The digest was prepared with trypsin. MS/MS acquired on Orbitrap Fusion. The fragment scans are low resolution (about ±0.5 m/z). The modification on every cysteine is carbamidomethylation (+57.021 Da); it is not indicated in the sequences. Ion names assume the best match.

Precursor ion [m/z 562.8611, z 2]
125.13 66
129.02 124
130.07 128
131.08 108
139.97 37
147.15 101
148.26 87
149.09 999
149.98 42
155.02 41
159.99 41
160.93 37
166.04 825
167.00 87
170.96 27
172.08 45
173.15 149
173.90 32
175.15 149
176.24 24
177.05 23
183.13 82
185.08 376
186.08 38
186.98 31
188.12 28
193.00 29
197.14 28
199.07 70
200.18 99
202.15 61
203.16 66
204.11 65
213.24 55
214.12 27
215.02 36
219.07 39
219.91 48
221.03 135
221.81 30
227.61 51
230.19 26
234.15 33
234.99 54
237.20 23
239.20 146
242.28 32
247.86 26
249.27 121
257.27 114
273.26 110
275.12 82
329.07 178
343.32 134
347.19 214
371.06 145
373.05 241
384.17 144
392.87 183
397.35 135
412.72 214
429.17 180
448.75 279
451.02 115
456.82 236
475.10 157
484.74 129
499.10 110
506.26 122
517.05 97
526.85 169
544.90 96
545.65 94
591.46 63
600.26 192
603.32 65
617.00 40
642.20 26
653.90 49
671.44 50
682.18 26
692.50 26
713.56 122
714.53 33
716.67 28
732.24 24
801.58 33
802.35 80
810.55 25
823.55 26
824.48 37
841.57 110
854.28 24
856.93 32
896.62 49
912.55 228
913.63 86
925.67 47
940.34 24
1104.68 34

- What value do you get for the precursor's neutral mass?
  Neutral mass: 1123.708 Da; formula: (m/z − 1.00728) × 2.

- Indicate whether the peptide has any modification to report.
  No, none to report.

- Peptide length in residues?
  10 residues in total.

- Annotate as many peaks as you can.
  {"y1": 175.15, "y3": 371.06, "y4": 499.10, "y5": 600.26, "y6": 713.56, "y7": 841.57, "y8": 912.55, "y8^2": 456.82, "y9^2": 506.26, "b2": 213.24, "y7-NH3": 824.48, "a2": 185.08, "a4": 384.17, "y6 M+1": 714.53, "y8 M+1": 913.63}

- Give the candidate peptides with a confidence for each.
    LVAQLTKPVR	0.99